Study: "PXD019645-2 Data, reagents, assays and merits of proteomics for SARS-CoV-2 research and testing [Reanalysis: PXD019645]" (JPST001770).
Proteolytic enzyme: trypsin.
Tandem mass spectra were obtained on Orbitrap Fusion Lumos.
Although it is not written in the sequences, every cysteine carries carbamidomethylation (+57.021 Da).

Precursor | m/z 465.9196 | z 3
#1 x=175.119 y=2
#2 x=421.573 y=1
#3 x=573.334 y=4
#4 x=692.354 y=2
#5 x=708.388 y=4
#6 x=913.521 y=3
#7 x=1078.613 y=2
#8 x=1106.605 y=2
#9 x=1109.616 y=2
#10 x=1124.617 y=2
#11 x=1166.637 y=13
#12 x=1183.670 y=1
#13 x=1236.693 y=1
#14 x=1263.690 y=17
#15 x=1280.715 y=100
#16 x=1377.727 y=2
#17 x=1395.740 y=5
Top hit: DPGGRPSRPSTLR [90%]
Modifications: none
Monoisotopic mass: 1394.7379 Da
Precursor error: -0.6 ppm
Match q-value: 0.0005
Observed mass: 1394.737 Da
Stretches of unproven order: G3-R5, P6-R8, P9-L12
Explained peaks: 175.119 y1, 573.334 y5, 913.521 y8, 1109.616 y10-NH3, 1166.637 y11-NH3, 1183.670 y11, 1263.690 y12-NH3, 1280.715 y12, 1395.740 p